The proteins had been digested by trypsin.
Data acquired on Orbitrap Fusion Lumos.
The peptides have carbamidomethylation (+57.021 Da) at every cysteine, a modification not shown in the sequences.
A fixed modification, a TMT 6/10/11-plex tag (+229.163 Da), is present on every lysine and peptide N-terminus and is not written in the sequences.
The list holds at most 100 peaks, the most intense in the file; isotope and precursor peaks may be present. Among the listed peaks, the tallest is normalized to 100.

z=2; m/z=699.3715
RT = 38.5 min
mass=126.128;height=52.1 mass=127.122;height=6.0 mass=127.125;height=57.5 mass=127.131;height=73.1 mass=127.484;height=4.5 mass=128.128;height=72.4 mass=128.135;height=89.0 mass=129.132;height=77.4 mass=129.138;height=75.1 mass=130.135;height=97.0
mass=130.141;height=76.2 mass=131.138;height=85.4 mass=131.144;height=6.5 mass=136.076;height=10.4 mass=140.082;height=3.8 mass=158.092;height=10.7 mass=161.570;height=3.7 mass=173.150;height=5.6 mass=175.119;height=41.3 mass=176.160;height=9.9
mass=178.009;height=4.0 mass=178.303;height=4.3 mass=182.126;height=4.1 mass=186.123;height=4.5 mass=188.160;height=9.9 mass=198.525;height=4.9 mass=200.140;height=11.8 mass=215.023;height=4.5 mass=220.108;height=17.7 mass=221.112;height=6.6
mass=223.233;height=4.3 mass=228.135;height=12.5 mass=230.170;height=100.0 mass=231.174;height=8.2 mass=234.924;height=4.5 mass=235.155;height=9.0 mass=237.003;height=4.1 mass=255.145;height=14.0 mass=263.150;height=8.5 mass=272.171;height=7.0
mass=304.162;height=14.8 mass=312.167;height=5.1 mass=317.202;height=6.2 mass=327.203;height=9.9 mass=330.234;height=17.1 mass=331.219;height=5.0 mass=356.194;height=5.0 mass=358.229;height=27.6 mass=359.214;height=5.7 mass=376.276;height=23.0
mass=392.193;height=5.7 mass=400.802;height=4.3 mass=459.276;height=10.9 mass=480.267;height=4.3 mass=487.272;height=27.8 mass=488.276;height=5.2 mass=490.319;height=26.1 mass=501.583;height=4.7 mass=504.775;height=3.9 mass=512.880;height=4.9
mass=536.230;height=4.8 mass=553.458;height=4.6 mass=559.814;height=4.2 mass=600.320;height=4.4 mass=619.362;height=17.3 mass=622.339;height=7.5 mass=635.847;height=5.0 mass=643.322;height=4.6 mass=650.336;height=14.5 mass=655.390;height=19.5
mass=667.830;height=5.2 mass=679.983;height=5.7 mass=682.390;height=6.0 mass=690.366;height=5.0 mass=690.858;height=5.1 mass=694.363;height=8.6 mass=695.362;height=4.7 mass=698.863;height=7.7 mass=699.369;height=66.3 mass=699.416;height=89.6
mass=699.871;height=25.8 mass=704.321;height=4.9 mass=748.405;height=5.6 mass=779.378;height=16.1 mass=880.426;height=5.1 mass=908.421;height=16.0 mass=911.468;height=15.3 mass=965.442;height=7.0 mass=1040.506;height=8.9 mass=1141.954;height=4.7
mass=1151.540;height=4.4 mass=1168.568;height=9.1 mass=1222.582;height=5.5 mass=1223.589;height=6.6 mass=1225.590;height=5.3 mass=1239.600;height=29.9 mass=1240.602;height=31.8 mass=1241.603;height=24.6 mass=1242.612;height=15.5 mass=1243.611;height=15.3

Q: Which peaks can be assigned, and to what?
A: 126.128 reporter ion, 127.122 reporter ion, 127.125 reporter ion, 127.131 reporter ion, 128.128 reporter ion, 128.135 reporter ion, 129.132 reporter ion, 129.138 reporter ion, 130.135 reporter ion, 130.141 reporter ion, 131.138 reporter ion, 131.144 reporter ion, 136.076 immonium Y, 230.170 intact tag, 231.174 intact tag isotope, 330.234 a1, 358.229 b1, 376.276 y1, 459.276 a2, 487.272 b2, 488.276 b2 isotope, 490.319 y3, 619.362 y4, 622.339 a3, 650.336 b3, 690.366 precursor-H2O²⁺, 690.858 precursor-NH3²⁺, 699.369 precursor²⁺, 699.871 precursor²⁺ isotope, 748.405 y5, 779.378 b4, 880.426 a5, 908.421 b5, 911.468 y6, 965.442 b6, 1040.506 y7

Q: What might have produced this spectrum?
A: QEYEEGGK - 0.99

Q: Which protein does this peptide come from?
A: Actin-like protein 6A (Actl6a, Q9Z2N8), residues 414 to 421 (other genes whose proteins hold it: 1).

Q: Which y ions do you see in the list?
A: y1, y3, y4, y5, y6 and y7.

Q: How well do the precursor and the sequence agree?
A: A theoretical m/z of 699.3693 puts the error at +3.2 ppm.

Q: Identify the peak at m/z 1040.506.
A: At m/z 1040.506: y7, corresponding to the last 7 residues (EYEEGGK), charge 1+.